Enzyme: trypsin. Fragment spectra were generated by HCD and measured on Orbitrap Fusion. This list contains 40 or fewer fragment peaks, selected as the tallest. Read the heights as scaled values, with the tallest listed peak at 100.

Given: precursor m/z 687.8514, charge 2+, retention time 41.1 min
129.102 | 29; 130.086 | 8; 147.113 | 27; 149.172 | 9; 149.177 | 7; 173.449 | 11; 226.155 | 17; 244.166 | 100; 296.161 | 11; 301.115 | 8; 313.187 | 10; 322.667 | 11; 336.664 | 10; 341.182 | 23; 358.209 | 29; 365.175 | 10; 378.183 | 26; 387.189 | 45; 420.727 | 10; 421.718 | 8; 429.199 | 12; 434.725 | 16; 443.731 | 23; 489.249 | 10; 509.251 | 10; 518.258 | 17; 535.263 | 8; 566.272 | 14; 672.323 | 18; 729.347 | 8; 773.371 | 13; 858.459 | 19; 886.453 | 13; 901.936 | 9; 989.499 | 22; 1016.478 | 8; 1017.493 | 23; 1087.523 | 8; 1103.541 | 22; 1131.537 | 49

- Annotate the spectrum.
  y(1) +K 147.113 | y(2) +P 244.166 | y(3) +N 358.209 | y(4) +M 489.249 | y(7)²⁺ +HTL 420.727 | b(4) 535.263 | b(5) +H 672.323 | b(5)²⁺ 336.664 | b(6) +T 773.371 | b(6)²⁺ 387.189 | b(7) +L 886.453 | b(7)²⁺ 443.731 | b(8) +M 1017.493 | b(8)²⁺ 509.251 | b(9) +N 1131.537 | b(9)²⁺ 566.272 | y(1)-H2O 129.102 | y(1)-NH3 130.086 | y(2)-H2O 226.155 | y(3)-NH3 341.182 | b(6)-H2O²⁺ 378.183 | b(7)-H2O²⁺ 434.725 | a(7) 858.459 | a(8) 989.499 | a(9) 1103.541

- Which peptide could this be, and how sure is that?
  {"TRNYHTLMNPK": "99%"}

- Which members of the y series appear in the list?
  y1, y2, y3, y4 and y7.

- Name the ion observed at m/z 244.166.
  m/z 244.166: y(2), the last 2 residues (PK), charge 1+.

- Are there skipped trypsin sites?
  The peptide has 1, after R2.

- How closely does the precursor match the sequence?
  Since the calculated m/z is 687.8510, the error works out to +0.6 ppm.